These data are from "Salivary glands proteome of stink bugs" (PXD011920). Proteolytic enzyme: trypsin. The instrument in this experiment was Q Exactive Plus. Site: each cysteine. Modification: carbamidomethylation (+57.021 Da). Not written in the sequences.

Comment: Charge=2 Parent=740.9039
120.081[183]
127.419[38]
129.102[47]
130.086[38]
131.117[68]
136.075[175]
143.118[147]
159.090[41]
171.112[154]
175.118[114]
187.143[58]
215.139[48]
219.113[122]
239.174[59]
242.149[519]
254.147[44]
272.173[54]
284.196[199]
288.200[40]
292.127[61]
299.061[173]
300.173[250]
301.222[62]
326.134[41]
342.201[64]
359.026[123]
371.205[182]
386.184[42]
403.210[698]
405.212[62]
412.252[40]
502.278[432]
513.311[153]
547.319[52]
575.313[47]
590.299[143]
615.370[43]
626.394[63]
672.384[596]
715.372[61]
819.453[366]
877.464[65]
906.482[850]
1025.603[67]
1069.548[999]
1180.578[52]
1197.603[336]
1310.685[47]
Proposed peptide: GLIQYSFGIVPMR
Confidence: almost certain
Calculated mass: 1479.7908 Da | Explained intensity: 76% | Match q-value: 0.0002 | Neutral mass: 1479.793 Da | Residues the ladder does not order: G1-L2, G8-I9, P11-M12
Identified fragments: 175.118 is y1 +R, 403.210 is y3 +PM, 502.278 is y4 +V, 672.384 is y6 +GI, 819.453 is y7 +F, 906.482 is y8 +S, 1069.548 is y9 +Y, 1197.603 is y10 +Q, 1310.685 is y11 +I, 171.112 is b2 +GL, 284.196 is b3 +I, 412.252 is b4 +Q, 575.313 is b5 +Y, 386.184 is y3-NH3, 1180.578 is y10-NH3, 590.299 is y10-H2O++, 143.118 is a2, 547.319 is a5, 242.149 is int. IQ, 292.127 is int. QY, 405.212 is int. IQY, 120.081 is imm F, 136.075 is imm Y
Looks chimeric with: LDLISAQLLPQIR, 2+, precursor 740.45. Ions: 288.200 is y2, 342.201 is b3, 513.311 is y4, 626.394 is y5, 1025.603 is y9